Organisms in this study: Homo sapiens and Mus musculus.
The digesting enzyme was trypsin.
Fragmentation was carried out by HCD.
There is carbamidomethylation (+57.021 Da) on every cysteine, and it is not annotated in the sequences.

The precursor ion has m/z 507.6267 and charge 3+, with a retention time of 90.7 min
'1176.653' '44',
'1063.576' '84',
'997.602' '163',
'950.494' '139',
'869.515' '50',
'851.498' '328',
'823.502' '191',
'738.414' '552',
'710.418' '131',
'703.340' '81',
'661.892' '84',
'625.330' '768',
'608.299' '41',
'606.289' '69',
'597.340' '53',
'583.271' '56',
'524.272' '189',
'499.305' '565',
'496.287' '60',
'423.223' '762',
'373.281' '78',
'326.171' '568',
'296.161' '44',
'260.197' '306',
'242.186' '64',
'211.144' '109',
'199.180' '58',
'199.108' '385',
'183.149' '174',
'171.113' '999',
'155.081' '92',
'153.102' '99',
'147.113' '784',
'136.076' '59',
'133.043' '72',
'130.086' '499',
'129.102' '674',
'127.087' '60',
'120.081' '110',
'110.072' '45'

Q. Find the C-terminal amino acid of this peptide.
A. K = lysine.

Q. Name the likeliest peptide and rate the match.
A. TPPLDPRELEILK [very high]

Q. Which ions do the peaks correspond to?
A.
m/z 147.113: y1 +K
m/z 260.197: y2 +L
m/z 373.281: y3 +I
m/z 997.602: y8
m/z 499.305: y8²⁺
m/z 661.892: y11²⁺ +PLD
m/z 710.418: y12²⁺ +P
m/z 199.108: b2 +TP
m/z 296.161: b3 +P
m/z 524.272: b5 +LD
m/z 129.102: y1-H2O
m/z 130.086: y1-NH3
m/z 242.186: y2-H2O
m/z 171.113: a2
m/z 183.149: int. PL-CO
m/z 211.144: int. PL
m/z 326.171: int. PLD
m/z 423.223: int. PPLD
m/z 496.287: int. PREL
m/z 625.330: int. PRELE
m/z 738.414: int. PRELEI